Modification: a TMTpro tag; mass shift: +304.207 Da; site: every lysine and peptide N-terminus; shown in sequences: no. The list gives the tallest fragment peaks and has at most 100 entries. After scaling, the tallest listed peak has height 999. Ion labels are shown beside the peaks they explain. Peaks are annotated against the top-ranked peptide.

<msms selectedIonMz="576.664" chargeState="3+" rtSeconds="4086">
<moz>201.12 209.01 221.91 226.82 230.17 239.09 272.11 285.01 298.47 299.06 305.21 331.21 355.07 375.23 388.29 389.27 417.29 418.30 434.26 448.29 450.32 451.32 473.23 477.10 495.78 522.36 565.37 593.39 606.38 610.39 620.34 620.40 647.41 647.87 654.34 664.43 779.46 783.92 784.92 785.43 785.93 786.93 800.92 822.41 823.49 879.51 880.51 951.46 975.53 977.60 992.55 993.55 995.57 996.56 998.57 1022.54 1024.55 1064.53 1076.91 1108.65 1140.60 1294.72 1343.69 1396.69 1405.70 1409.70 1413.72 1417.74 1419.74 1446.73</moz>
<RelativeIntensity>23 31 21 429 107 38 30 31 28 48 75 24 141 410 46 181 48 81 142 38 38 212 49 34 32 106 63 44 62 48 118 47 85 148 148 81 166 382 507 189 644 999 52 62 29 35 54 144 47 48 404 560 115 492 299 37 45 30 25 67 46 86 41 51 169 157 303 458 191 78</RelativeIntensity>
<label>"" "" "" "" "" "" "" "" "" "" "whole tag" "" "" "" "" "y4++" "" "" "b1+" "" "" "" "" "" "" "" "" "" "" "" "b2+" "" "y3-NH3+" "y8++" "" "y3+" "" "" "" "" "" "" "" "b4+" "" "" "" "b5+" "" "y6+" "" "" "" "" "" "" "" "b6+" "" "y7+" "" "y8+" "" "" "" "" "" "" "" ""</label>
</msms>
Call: EWMAELGKR [high]
PTMs: only the fixed ones
Formula: C65[13C]14H128N16[15N]4O20S

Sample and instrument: Enzyme used for proteolysis: trypsin. Measured on Orbitrap Fusion Lumos.